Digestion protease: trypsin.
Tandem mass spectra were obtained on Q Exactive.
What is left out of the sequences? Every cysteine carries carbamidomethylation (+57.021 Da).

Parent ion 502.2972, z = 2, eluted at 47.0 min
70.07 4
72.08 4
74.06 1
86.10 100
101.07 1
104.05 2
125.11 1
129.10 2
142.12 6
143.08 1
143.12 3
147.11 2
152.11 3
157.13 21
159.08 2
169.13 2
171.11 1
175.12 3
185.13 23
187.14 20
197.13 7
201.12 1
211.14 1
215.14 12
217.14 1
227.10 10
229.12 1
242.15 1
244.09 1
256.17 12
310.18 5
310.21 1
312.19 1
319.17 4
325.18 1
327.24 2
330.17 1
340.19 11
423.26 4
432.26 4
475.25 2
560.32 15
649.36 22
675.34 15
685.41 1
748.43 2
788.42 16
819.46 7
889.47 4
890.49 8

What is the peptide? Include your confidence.
IAAVPEIYK
Certainty: confident
Next best: none close

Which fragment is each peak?
y1+	147.11
y2+	310.18
y3+	423.26
y5+	649.36
y5++	325.18
y6+	748.43
y7+	819.46
y8+	890.49
b2+	185.13
b3+	256.17
y1-H2O+	129.10
a2+	157.13
internal-AA	143.08
internal-AV-CO	143.12
internal-VP-CO	169.13
internal-AV	171.11
internal-VP	197.13
internal-PE	227.10
internal-AAV	242.15
internal-PEI	340.19
immonium P	70.07
immonium V	72.08
immonium L/I	86.10
Probably mixed in: LTLDGALGSR/2 at m/z 501.78, with y1+ 175.12, b2+ 215.14, y3+ 319.17, y4+ 432.26, y6+ 560.32, y7+ 675.34, y8+ 788.42, y9+ 889.47